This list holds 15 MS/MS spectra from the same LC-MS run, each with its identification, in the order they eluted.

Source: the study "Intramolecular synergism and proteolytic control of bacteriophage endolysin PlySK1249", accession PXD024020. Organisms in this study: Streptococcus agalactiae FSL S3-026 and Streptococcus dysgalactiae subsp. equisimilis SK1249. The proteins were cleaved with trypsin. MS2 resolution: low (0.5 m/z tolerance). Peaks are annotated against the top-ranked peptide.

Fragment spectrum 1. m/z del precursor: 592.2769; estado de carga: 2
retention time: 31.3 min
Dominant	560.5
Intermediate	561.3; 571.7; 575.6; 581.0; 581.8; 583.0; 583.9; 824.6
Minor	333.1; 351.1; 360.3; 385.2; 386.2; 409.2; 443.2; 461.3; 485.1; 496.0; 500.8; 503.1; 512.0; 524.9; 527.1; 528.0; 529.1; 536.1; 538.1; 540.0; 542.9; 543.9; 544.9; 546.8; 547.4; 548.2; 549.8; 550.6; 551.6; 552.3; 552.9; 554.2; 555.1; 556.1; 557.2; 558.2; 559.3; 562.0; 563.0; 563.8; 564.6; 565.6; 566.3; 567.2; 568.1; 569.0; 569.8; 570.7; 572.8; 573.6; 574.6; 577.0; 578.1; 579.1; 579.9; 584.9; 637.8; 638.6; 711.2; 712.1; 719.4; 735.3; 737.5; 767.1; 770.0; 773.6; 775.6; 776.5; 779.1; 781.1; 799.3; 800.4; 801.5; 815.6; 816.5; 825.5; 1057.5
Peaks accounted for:
y3: 409.2
y6: 799.3
b3: 385.2
b3 iso1: 386.2
y6 iso1: 800.4
Call: RIDM[Oxidation]NESFR
Probability correct: 85%
Monoisotopic mass: 1182.5452 Da
Mass error: -5.0 ppm
Share of listed intensity explained: 4%

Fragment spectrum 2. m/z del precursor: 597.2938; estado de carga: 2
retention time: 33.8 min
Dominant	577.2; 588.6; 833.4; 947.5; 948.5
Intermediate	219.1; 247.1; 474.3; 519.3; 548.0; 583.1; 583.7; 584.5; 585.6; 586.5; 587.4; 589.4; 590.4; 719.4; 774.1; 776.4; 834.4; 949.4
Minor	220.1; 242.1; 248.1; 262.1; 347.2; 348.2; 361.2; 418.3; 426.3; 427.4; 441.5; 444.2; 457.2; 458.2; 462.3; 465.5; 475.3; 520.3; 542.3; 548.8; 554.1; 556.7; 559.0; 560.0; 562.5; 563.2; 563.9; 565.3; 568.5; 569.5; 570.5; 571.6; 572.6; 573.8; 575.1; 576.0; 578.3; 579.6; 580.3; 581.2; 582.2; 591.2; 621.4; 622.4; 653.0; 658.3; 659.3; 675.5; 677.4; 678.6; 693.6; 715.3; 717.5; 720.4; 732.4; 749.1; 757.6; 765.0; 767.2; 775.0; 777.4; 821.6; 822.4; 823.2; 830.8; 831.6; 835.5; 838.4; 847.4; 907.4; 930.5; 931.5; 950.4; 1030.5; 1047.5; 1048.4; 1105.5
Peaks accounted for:
y3: 347.2
y4: 462.3
y5: 519.3
y6: 590.4
y7: 719.4
y8: 776.4
y9: 833.4
y10: 947.5
y10^2: 474.3
y11^2: 548.0
b2: 247.1
b3: 361.2
b4: 418.3
b5: 475.3
b8: 732.4
b9: 847.4
b11: 1047.5
y4-H2O: 444.2
b5-H2O: 457.2
b5-NH3: 458.2
b7-NH3: 658.3
b8-NH3: 715.3
b11-NH3: 1030.5
a2: 219.1
parent-H2O^2: 588.6
y5 iso1: 520.3
y6 iso1: 591.2
b7-NH3 iso1: 659.3
y7 iso1: 720.4
y8 iso1: 777.4
y9 iso1: 834.4
b11 iso1: 1048.4
Call: VFNGGEAGDTVK
Probability correct: 99%
Monoisotopic mass: 1192.5724 Da
Mass error: +0.5 ppm
Share of listed intensity explained: 51%

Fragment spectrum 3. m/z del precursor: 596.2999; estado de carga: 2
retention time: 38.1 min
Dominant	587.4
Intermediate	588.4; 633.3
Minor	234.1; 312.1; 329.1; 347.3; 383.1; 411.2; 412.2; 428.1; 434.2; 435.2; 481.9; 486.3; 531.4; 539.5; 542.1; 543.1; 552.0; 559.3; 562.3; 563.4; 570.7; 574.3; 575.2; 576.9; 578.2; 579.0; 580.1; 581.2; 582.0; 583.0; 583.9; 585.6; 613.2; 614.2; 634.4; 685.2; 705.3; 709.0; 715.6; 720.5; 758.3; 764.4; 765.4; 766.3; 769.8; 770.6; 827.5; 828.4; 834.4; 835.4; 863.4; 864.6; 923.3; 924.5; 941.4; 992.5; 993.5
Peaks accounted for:
y2: 234.1
y4: 434.2
y5: 562.3
y6: 633.3
y7: 764.4
y8: 863.4
y9: 992.5
b4-NH3: 411.2
b5-NH3: 542.1
b6-NH3: 613.2
parent-H2O^2: 587.4
b4-NH3 iso1: 412.2
y4 iso1: 435.2
b5-NH3 iso1: 543.1
y5 iso1: 563.4
b6-NH3 iso1: 614.2
y6 iso1: 634.4
y7 iso1: 765.4
y8 iso1: 864.6
y9 iso1: 993.5
Call: QAEVMAQSLSK
Probability correct: 90%
Monoisotopic mass: 1190.5965 Da
Mass error: -9.5 ppm
Share of listed intensity explained: 62%

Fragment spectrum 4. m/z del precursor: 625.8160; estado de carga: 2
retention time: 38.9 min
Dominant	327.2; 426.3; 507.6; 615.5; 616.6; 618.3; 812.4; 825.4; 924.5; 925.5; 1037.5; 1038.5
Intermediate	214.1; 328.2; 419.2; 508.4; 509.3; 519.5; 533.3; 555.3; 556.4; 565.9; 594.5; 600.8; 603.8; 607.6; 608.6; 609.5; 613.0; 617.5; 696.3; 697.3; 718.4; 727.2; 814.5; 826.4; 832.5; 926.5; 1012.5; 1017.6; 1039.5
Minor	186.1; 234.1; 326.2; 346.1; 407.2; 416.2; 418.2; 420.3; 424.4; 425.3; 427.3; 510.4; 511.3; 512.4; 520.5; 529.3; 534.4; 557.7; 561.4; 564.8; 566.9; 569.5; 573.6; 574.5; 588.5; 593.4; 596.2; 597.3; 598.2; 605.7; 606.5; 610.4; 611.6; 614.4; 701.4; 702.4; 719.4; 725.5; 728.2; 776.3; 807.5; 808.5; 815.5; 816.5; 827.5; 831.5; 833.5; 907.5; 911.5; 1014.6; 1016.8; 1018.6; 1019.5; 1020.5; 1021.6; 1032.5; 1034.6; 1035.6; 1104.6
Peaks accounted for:
y2: 234.1
y4: 419.2
y5: 533.3
y6: 696.3
y7: 825.4
y8: 924.5
y9: 1037.5
y9^2: 519.5
b2: 214.1
b3: 327.2
b4: 426.3
b5: 555.3
b6: 718.4
b7: 832.5
b9: 1017.6
b10: 1104.6
y9-NH3: 1020.5
b6-NH3: 701.4
b7-H2O: 814.5
a2: 186.1
parent-H2O^2: 616.6
y4 iso1: 420.3
b4 iso1: 427.3
y5 iso1: 534.4
b5 iso1: 556.4
y6 iso1: 697.3
b6-NH3 iso1: 702.4
b6 iso1: 719.4
b7-H2O iso1: 815.5
y7 iso1: 826.4
b7 iso1: 833.5
y8 iso1: 925.5
b9 iso1: 1018.6
y9-NH3 iso1: 1021.6
y9 iso1: 1038.5
Call: NVIVEYNGQSK
Probability correct: 90%
Monoisotopic mass: 1249.6303 Da
Mass error: -10.2 ppm
Share of listed intensity explained: 55%

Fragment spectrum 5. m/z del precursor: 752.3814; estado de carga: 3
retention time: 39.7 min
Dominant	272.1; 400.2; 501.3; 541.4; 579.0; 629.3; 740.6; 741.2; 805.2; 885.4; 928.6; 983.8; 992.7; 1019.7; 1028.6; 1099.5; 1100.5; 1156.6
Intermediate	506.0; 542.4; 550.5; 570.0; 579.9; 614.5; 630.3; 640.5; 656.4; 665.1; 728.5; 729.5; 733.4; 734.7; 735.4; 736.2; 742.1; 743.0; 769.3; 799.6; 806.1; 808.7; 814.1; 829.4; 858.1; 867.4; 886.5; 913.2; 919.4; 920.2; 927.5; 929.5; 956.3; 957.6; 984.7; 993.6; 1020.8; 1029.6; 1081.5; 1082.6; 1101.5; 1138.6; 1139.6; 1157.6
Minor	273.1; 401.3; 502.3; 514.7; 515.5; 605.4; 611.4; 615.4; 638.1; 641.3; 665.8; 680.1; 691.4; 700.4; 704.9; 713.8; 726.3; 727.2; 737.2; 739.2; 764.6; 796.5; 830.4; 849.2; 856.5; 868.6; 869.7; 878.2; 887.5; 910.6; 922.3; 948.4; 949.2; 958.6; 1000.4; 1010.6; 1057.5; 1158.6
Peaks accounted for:
y2: 272.1
y3: 400.2
y4: 501.3
y5: 629.3
y6: 728.5
y7: 829.4
y10: 1156.6
y10^2: 579.0
y11^2: 614.5
y12^2: 665.1
y13^2: 700.4
y15^2: 808.7
y16^2: 858.1
y18^2: 957.6
y20^2: 1028.6
b8: 769.3
b9: 856.5
b10: 927.5
b11^2: 514.7
b12: 1099.5
b12^2: 550.5
b15^2: 713.8
b16^2: 764.6
b17^2: 814.1
b18^2: 878.2
b19^2: 928.6
b20^2: 992.7
y5-H2O: 611.4
y10-H2O: 1138.6
y13-H2O^2: 691.4
b11-H2O^2: 506.0
b17-H2O^2: 805.2
b12-H2O^2 or b6: 541.4
b14-H2O^2 or b7: 640.5
y3 iso1: 401.3
y4 iso1: 502.3
y5 iso1: 630.3
y7 iso1: 830.4
b12 iso1: 1100.5
y10 iso1: 1157.6
Call: AQAAAQVESATAPTETVQTQPR
Probability correct: 99%
Monoisotopic mass: 2254.1190 Da
Mass error: +1.5 ppm
Share of listed intensity explained: 53%

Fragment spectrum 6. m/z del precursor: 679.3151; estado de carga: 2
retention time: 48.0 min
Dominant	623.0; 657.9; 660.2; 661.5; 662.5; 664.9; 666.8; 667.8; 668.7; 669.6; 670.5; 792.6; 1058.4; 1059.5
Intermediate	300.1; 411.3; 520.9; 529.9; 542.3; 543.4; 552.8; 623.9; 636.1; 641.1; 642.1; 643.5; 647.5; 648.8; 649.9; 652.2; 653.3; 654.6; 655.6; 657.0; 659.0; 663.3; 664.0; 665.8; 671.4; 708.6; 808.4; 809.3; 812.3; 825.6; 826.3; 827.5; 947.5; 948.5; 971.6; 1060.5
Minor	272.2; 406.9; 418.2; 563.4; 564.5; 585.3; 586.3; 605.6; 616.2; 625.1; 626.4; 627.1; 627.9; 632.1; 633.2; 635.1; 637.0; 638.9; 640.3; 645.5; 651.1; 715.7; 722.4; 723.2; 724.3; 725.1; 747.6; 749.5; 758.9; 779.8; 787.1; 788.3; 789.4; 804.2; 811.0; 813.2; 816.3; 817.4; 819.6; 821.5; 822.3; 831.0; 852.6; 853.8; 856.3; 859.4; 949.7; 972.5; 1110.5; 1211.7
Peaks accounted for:
y3: 411.3
y4: 542.3
y6: 808.4
y7: 971.6
y8: 1058.4
y8^2: 529.9
y9^2: 623.0
b2: 300.1
b6: 816.3
b7: 947.5
b8: 1110.5
b9: 1211.7
a2: 272.2
a6: 788.3
parent-H2O^2: 670.5
y7 iso1: 972.5
y8 iso1: 1059.5
Call: LWSYEHMYTK
Probability correct: 98%
Monoisotopic mass: 1356.6173 Da
Mass error: -1.2 ppm
Share of listed intensity explained: 25%

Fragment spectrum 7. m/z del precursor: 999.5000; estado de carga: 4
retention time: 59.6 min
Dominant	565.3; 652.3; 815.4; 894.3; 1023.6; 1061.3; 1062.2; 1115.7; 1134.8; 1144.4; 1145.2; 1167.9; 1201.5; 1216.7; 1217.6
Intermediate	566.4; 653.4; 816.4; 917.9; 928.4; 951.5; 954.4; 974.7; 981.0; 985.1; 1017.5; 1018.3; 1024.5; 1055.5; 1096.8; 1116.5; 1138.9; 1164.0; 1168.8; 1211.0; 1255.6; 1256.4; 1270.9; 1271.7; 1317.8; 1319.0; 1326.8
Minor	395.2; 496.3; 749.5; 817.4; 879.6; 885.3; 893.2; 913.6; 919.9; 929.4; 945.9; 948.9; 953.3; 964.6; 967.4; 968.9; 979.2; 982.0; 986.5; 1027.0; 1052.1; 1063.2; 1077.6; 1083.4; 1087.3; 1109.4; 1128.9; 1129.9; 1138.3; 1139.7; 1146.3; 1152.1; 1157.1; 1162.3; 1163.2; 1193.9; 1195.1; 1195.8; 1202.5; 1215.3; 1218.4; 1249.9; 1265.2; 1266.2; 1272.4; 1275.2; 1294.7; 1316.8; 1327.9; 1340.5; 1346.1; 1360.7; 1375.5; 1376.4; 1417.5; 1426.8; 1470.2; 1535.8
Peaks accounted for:
y3: 395.2
y5: 565.3
y6: 652.3
y7: 815.4
y8: 928.4
y10: 1144.4
y12: 1360.7
y24^2: 1326.8
y33^3: 1216.7
y34^3: 1270.9
b4: 496.3
b8: 894.3
b11: 1215.3
b14^2: 749.5
b25^2: 1375.5
b28^3: 1023.6
b34^3: 1255.6
b29^3 or b10-NH3: 1061.3
y5 iso1: 566.4
y6 iso1: 653.4
y7 iso1: 816.4
y8 iso1: 929.4
Call: NAYFVNANSPHKPGVVDANRQEIIDTSELYSGIYGR
Probability correct: 99%
Monoisotopic mass: 3993.9609 Da
Mass error: +2.5 ppm
Share of listed intensity explained: 38%

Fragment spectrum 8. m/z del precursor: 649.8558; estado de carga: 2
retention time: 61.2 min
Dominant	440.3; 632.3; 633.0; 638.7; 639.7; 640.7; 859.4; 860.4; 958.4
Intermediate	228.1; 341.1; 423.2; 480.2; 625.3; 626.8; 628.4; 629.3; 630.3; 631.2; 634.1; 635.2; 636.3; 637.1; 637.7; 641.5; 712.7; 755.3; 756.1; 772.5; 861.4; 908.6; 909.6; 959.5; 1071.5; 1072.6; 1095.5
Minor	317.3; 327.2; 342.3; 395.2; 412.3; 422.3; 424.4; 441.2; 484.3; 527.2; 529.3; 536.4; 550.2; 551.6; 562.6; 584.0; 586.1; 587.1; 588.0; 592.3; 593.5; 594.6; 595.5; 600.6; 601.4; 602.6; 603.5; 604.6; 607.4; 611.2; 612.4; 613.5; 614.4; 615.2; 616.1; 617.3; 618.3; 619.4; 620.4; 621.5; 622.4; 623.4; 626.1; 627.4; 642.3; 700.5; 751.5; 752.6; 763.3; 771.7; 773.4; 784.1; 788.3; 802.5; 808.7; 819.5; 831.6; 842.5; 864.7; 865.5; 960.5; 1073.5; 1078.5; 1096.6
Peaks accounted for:
y3: 317.3
y4: 480.2
y6: 772.5
y7: 859.4
y8: 958.4
y9: 1071.5
y10^2: 593.5
b2: 228.1
b3: 341.1
b4: 440.3
b7: 819.5
b9: 1095.5
y5-H2O: 625.3
y6-NH3: 755.3
b4-H2O: 422.3
b4-NH3: 423.2
b9-NH3: 1078.5
a4: 412.3
b4 iso1: 441.2
y5-H2O iso1: 626.1
y6 iso1: 773.4
y7 iso1: 860.4
y8 iso1: 959.5
y9 iso1: 1072.6
b9 iso1: 1096.6
Call: LNLVSEYYLGK
Probability correct: 99%
Monoisotopic mass: 1297.6918 Da
Mass error: +4.0 ppm
Share of listed intensity explained: 39%

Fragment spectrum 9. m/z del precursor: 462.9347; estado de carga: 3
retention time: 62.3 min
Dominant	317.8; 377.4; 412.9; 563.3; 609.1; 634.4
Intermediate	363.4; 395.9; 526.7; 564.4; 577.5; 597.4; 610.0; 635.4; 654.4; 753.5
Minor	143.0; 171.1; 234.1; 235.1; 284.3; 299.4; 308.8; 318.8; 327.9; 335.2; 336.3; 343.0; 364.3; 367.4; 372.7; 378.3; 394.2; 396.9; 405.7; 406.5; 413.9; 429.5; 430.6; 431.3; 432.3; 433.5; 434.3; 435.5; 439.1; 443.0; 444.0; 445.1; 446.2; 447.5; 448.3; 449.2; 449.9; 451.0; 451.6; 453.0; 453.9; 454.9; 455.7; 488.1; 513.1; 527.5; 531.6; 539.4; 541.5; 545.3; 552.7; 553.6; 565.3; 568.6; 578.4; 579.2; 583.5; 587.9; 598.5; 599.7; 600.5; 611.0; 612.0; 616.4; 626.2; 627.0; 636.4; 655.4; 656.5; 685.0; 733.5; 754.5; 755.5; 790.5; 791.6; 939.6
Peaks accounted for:
y2: 234.1
y3: 335.2
y4: 448.3
y5: 563.3
y6: 634.4
y6^2: 317.8
y7^2: 367.4
y8: 790.5
y8^2: 395.9
y12^2: 609.1
b2: 171.1
b6: 597.4
b7: 654.4
b8: 753.5
b8^2: 377.4
b9^2: 412.9
b11^2: 526.7
b12^2: 577.5
y6-H2O: 616.4
y4 iso1: 449.2
y5 iso1: 564.4
b6 iso1: 598.5
y6 iso1: 635.4
b7 iso1: 655.4
b8 iso1: 754.5
y8 iso1: 791.6
Call: AVIELAGVADITSK
Probability correct: 99%
Monoisotopic mass: 1385.7766 Da
Mass error: +4.1 ppm
Share of listed intensity explained: 75%

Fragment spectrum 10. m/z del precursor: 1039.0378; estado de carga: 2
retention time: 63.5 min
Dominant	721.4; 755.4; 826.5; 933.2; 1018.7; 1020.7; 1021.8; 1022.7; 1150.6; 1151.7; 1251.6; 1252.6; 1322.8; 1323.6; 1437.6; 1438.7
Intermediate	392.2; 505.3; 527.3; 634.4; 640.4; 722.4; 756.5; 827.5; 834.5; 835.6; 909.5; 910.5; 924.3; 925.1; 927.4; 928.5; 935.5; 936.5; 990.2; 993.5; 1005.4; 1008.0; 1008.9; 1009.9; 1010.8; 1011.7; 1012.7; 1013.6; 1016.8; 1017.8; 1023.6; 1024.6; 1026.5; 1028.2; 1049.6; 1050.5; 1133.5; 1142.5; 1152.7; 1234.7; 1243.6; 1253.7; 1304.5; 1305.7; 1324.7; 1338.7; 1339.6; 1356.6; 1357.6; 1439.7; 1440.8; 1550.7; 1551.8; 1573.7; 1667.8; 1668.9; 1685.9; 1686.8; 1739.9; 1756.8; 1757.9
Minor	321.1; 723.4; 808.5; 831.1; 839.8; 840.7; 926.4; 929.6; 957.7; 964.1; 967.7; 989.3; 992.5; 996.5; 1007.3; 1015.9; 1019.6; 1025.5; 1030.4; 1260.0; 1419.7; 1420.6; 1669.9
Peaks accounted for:
y3: 321.1
y4: 392.2
y5: 505.3
y6: 634.4
y7: 721.4
y8: 834.5
y9: 935.5
y10: 1049.6
y11: 1150.6
y12: 1251.6
y13: 1322.8
y14: 1437.6
y15: 1550.7
y18^2: 933.2
b5: 527.3
b6: 640.4
b7: 755.4
b8: 826.5
b9: 927.4
b12: 1243.6
b16: 1685.9
y11-NH3: 1133.5
y12-NH3: 1234.7
y14-H2O: 1419.7
b9-H2O: 909.5
b13-H2O: 1338.7
b16-NH3: 1668.9
b17-NH3: 1739.9
y7 iso1: 722.4
b7 iso1: 756.5
b8 iso1: 827.5
y8 iso1: 835.6
y9 iso1: 936.5
y10 iso1: 1050.5
y11 iso1: 1151.7
y12 iso1: 1252.6
y13 iso1: 1323.6
y14-H2O iso1: 1420.6
y14 iso1: 1438.7
y15 iso1: 1551.8
b16-NH3 iso1: 1669.9
b16 iso1: 1686.8
Call: VLGEQLDATTNTISEIASSK
Probability correct: 99%
Monoisotopic mass: 2076.0586 Da
Mass error: +1.2 ppm
Share of listed intensity explained: 54%

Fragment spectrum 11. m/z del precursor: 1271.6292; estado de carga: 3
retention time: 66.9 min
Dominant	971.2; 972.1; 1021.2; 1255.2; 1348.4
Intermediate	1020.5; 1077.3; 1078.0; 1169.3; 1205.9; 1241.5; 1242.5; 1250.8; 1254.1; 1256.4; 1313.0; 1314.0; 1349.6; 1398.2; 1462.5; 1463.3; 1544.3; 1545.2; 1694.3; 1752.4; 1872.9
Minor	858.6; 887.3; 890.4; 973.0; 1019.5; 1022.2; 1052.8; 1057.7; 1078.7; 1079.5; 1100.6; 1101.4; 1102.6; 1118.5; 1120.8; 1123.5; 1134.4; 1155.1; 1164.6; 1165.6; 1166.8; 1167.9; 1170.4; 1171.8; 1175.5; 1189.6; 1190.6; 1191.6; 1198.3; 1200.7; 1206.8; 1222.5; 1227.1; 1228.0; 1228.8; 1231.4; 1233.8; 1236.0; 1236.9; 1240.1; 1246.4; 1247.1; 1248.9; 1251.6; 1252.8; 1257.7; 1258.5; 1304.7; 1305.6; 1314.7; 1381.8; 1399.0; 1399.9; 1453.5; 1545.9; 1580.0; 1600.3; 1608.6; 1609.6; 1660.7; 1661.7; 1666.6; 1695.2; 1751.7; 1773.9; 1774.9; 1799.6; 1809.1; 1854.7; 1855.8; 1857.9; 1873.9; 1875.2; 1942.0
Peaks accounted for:
y10: 1165.6
y18^2: 971.2
y19^2: 1020.5
y20^2: 1077.3
y22^2: 1169.3
y24^2: 1255.2
y25^2: 1313.0
y26^2: 1348.4
y27^2: 1398.2
y28^2: 1462.5
y34^3: 1205.9
b8: 890.4
b9: 1019.5
b10: 1118.5
b11: 1189.6
b12: 1304.7
b16: 1660.7
b17: 1773.9
b18: 1872.9
b20^2: 1021.2
y10 iso1: 1166.8
b12 iso1: 1305.6
b17 iso1: 1774.9
b18 iso1: 1873.9
Call: VVIDGNEYEVADGDAIIVPAGAEHNVINTSETEMLK
Probability correct: 90%
Monoisotopic mass: 3811.8462 Da
Mass error: +5.1 ppm
Share of listed intensity explained: 47%

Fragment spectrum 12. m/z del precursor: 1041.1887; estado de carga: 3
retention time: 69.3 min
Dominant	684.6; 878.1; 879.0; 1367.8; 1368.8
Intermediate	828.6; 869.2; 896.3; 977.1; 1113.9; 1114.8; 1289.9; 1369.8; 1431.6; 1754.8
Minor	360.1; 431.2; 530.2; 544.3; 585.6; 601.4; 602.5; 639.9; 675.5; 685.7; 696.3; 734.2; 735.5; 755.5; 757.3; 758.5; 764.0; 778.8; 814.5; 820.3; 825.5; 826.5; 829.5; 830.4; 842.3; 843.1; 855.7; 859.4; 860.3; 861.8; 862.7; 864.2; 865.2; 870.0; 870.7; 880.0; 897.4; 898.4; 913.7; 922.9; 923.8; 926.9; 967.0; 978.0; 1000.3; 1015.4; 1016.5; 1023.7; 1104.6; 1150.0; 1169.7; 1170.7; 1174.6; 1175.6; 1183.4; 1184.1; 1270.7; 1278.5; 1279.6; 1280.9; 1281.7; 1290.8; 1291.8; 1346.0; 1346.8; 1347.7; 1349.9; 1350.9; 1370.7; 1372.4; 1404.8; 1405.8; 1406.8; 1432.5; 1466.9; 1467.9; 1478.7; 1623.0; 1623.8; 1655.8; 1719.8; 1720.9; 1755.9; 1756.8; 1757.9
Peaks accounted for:
y4: 431.2
y5: 544.3
y7: 757.3
y11: 1169.7
y12: 1270.7
y13: 1367.8
y13^2: 684.6
y14: 1466.9
y14^2: 734.2
y21^2: 1113.9
b6: 696.3
b7: 825.5
b8: 896.3
b12: 1278.5
b14^2: 764.0
b15: 1655.8
b15^2: 828.6
b16: 1754.8
b16^2: 878.1
b18^2: 977.1
b24^2: 1289.9
b27^2: 1431.6
b16-H2O^2 or b16-NH3^2: 869.2
b7 iso1: 826.5
b8 iso1: 897.4
y11 iso1: 1170.7
b12 iso1: 1279.6
y13 iso1: 1368.8
y14 iso1: 1467.9
b16 iso1: 1755.9
Call: SHQDEVEAPEGVTFEVPTPTTINVIGINK
Probability correct: 90%
Monoisotopic mass: 3120.5615 Da
Mass error: -5.5 ppm
Share of listed intensity explained: 60%

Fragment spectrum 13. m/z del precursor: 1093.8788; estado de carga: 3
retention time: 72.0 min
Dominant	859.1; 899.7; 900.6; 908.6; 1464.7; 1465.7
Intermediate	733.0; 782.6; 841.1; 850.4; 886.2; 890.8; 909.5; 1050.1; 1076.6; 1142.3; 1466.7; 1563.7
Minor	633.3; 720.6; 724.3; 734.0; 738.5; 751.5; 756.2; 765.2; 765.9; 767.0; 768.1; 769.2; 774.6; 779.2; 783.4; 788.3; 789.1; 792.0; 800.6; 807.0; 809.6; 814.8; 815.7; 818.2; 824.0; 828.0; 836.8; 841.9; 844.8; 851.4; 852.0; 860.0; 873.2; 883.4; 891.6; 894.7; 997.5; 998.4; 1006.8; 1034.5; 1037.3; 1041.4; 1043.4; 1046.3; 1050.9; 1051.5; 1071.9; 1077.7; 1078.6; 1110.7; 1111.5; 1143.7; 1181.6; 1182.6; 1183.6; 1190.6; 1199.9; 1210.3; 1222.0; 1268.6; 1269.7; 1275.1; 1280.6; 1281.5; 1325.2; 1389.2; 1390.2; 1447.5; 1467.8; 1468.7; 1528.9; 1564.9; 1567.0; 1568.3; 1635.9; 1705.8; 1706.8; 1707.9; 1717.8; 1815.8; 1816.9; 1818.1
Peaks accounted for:
y5: 633.3
y7: 883.4
y8: 997.5
y10: 1181.6
y11: 1268.6
y13: 1464.7
y13^2: 733.0
y14: 1563.7
y14^2: 782.6
y15^2: 818.2
y16: 1705.8
b17^2: 859.1
b18: 1815.8
b18^2: 908.6
b21^2: 1050.1
b23^2: 1142.3
b25^2: 1280.6
b18-H2O^2: 899.7
b22-H2O^2: 1076.6
b16-H2O^2 or b16-NH3^2: 814.8
b17-NH3^2 or b17-H2O^2: 850.4
b21-H2O^2 or b21-NH3^2: 1041.4
y10 iso1: 1182.6
y11 iso1: 1269.7
y13 iso1: 1465.7
y14 iso1: 1564.9
y16 iso1: 1706.8
Call: FGNHLAESTVYANAVAAVPVSAINYSEDELK
Probability correct: 90%
Monoisotopic mass: 3278.6095 Da
Mass error: +1.5 ppm
Share of listed intensity explained: 54%

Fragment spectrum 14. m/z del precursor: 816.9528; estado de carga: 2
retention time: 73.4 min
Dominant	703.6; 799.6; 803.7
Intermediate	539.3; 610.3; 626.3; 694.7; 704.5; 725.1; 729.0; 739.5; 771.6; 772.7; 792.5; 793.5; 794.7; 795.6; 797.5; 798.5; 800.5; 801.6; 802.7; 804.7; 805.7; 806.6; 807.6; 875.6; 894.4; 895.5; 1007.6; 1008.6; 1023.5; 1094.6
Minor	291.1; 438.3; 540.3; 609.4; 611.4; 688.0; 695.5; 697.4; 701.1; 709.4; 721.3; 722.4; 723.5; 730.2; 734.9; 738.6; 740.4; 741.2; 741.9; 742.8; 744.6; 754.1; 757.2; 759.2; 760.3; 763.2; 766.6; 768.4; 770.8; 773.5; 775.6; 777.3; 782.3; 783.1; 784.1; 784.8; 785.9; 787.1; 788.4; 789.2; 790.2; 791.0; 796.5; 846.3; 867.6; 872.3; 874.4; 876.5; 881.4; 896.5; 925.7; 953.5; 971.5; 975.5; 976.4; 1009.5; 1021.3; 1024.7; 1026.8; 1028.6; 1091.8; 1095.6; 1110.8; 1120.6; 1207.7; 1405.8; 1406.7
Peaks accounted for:
y3: 291.1
y4: 438.3
y5: 539.3
y6: 610.3
y7: 709.4
y9: 894.4
y10: 1007.6
y11: 1120.6
y12: 1207.7
y14: 1405.8
y14^2: 703.6
b6: 626.3
b7: 739.5
b10: 1023.5
b11: 1094.6
b6-NH3: 609.4
b7-NH3: 722.4
b8-H2O: 792.5
b8-NH3: 793.5
y5 iso1: 540.3
y6 iso1: 611.4
b7 iso1: 740.4
y10 iso1: 1008.6
b10 iso1: 1024.7
b11 iso1: 1095.6
y14 iso1: 1406.7
Call: INPTSLIANVATFSGK
Probability correct: 99%
Monoisotopic mass: 1631.8883 Da
Mass error: +1.7 ppm
Share of listed intensity explained: 33%

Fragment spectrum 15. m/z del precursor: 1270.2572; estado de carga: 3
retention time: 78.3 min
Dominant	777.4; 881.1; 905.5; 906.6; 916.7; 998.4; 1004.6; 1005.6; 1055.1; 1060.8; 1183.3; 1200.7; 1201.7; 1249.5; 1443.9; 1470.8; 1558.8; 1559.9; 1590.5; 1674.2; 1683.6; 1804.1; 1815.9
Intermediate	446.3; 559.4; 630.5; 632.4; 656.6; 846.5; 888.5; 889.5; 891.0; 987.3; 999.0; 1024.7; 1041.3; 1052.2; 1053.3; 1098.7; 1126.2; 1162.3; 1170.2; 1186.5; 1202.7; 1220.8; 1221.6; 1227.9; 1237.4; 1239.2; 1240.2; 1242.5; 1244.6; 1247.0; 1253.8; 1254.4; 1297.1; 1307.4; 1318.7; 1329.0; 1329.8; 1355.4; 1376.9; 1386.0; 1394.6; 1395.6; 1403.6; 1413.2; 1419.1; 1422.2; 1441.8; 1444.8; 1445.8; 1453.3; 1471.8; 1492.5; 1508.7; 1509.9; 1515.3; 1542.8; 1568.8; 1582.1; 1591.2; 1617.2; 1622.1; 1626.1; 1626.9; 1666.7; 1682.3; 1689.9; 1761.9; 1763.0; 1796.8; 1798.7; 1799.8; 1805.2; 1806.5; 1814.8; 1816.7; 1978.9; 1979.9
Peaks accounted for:
y4: 446.3
y5: 559.4
y6: 630.5
y7: 777.4
y8: 905.5
y9: 1004.6
y11: 1200.7
y13: 1443.9
y14: 1558.8
y15: 1689.9
y16^2: 881.1
y17^2: 916.7
y18^2: 998.4
y22^2: 1170.2
y23^2: 1227.9
y27^2: 1441.8
y28^2: 1515.3
b11: 1242.5
b13: 1470.8
b17: 1814.8
b20^2: 1060.8
b21^2: 1126.2
b22^2: 1183.3
b29^2: 1590.5
b31^2: 1682.3
b17-H2O: 1796.8
y9 iso1: 1005.6
y11 iso1: 1201.7
y13 iso1: 1444.8
b13 iso1: 1471.8
y14 iso1: 1559.9
Call: TFDTSDLM[Oxidation]NNSLDSGSIYAAMDDQPVVQFAINQGK
Probability correct: 99%
Monoisotopic mass: 3807.7244 Da
Mass error: +6.7 ppm
Share of listed intensity explained: 43%